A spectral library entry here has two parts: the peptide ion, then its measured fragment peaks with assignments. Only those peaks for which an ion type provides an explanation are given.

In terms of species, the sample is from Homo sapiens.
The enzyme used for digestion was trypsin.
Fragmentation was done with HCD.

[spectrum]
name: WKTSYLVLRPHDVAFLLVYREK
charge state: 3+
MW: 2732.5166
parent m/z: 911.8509
- 129.103 41.3 = y1-H2O
- 159.092 31.6 = immonium W
- 298.156 84.3 = b2-NH3
- 315.183 38.2 = b2
- 416.231 13.4 = b3
- 595.321 7.8 = y4
- 694.390 11.0 = y5
- 807.471 18.9 = y6
- 833.959 7.2 = b14^2
- 834.465 8.8 = b14^2 iso1
- 849.821 10.6 = y21^3
- 871.993 8.9 = y14^2
- 905.849 10.3 = precursor-H2O^3
- 906.181 19.3 = precursor-NH3^3
- 907.498 7.7 = b15^2
- 920.557 9.0 = y7
- 928.534 12.4 = y15^2
- 929.035 15.8 = y15^2 iso1
- 964.036 5.5 = b16^2
- 978.068 18.0 = y16^2
- 1034.613 21.5 = y17^2
- 1035.112 32.3 = y17^2 iso1
- 1067.626 10.3 = y8
- 1116.144 15.7 = y18^2
- 1138.663 10.4 = y9
- 1159.661 30.6 = y19^2
- 1160.161 48.1 = y19^2 iso1
- 1201.184 11.5 = y20-H2O^2
- 1201.680 23.2 = y20-NH3^2
- 1210.190 100.0 = y20^2
- 1237.736 15.6 = y10
- 1274.238 5.0 = y21^2
- 1586.881 5.5 = y13
Confidence: 99%

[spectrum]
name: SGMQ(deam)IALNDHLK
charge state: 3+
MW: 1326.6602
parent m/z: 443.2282
- 110.072 9.0 = immonium H
- 117.066 22.8 = a2
- 145.061 24.9 = b2
- 147.113 10.3 = y1
- 157.134 24.1 = int IA-CO
- 161.075 17.8 = int GM-CO
- 185.129 13.1 = int IA
- 189.070 17.6 = int GM
- 215.140 38.9 = int Q(deam)I-CO
- 233.096 18.0 = int MQ(deam)-CO
- 243.134 10.5 = int Q(deam)I
- 251.151 11.9 = int HL
- 260.197 9.6 = y2
- 261.091 38.6 = int MQ(deam)
- 276.102 12.5 = b3
- 318.113 16.5 = int GMQ(deam)
- 367.136 14.7 = int NDH
- 370.210 13.6 = y6^2
- 374.173 8.6 = int MQ(deam)I
- 397.257 27.0 = y3
- 405.144 15.5 = b4
- 405.727 17.1 = y7^2
- 462.271 12.1 = y8^2
- 480.222 16.4 = int LNDH
- 512.283 19.4 = y4
- 517.787 19.1 = y9-H2O^2
- 609.302 15.0 = y5-NH3
- 626.327 65.5 = y5
- 664.341 18.4 = precursor^2
- 739.411 61.9 = y6
- 810.448 100.0 = y7
- 923.531 22.7 = y8
- 1052.573 10.4 = y9
Confidence: 99%

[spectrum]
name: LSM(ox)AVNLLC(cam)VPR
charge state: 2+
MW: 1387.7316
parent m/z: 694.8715
- 158.092 5.6 = y1-NH3
- 173.128 6.5 = a2
- 175.119 23.2 = y1
- 191.084 13.2 = int M(ox)A-CO
- 200.140 6.1 = int NL-CO
- 201.123 5.6 = b2
- 214.118 6.4 = int VN
- 219.079 16.7 = int M(ox)A
- 228.134 8.6 = int NL
- 235.074 16.6 = int SM(ox)
- 255.145 25.4 = y2-NH3
- 272.171 43.3 = y2
- 306.111 20.4 = int SM(ox)A
- 318.147 10.8 = int M(ox)AV
- 330.148 12.5 = b3-H2O
- 341.217 6.3 = int NLL
- 348.160 14.0 = b3
- 371.239 13.5 = y3
- 419.196 12.4 = b4
- 531.269 29.5 = y4
- 644.353 42.9 = y5
- 757.437 28.3 = y6
- 854.458 8.4 = y7-NH3
- 871.480 100.0 = y7
- 970.548 40.1 = y8
- 1041.587 42.2 = y9
- 1124.619 5.3 = y10-CH4SO
Confidence: 99%